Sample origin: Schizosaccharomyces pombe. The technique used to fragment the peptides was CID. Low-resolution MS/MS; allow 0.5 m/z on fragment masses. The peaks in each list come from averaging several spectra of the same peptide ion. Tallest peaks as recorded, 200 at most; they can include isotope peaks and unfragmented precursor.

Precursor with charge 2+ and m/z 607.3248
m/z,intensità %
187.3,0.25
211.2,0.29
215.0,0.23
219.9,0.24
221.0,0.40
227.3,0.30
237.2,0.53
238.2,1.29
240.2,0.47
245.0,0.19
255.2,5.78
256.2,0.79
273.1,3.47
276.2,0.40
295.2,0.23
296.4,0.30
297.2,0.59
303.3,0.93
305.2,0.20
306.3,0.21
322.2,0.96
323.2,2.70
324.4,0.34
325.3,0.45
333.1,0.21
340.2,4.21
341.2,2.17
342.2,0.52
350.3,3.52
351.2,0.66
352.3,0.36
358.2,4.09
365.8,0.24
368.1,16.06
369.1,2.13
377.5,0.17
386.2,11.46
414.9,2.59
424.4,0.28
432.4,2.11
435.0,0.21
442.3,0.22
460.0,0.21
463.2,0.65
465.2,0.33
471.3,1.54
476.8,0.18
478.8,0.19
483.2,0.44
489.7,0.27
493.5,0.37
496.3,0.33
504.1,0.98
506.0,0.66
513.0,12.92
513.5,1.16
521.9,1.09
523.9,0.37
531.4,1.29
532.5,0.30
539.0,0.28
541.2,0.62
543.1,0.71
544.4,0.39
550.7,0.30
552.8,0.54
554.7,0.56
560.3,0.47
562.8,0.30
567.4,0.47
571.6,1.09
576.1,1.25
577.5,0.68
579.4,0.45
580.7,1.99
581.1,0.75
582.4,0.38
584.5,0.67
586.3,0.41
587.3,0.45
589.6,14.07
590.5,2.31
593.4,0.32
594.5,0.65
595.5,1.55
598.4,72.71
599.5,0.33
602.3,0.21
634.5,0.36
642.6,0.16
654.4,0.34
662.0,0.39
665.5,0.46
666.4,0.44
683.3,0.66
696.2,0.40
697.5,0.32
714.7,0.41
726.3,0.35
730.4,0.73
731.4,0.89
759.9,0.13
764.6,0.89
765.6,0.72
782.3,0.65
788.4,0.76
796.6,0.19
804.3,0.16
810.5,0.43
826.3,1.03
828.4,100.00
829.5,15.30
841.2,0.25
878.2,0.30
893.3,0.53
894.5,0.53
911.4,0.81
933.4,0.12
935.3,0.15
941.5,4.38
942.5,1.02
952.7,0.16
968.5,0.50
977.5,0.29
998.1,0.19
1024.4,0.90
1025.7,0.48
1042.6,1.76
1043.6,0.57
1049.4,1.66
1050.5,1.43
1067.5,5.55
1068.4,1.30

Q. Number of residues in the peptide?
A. 12 residues long.

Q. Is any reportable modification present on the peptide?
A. No, none to report.

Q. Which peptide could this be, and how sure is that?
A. GNTLPEAVEGVK
How sure: confident, 99%

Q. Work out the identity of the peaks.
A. 255.2 -> b3-H2O; 273.1 -> b3; 358.2 -> a4; 368.1 -> b4-H2O; 386.2 -> b4; 414.9 -> y8^2; 432.4 -> y4; 513.0 -> y10-H2O^2; 598.4 -> precursor-H2O^2; 828.4 -> y8; 829.5 -> y8 M+1; 941.5 -> y9; 942.5 -> y9 M+1; 1067.5 -> b11; 1068.4 -> b11 M+1

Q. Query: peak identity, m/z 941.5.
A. m/z 941.5 is labelled y9, which refers to the last 9 residues (LPEAVEGVK), charge 1+.

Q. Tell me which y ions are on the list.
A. y4, y8 and y9.

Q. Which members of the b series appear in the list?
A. b3, b4 and b11.

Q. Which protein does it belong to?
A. Isopentenyl-diphosphate delta-isomerase (idi1, Q10132), residues 100 to 111.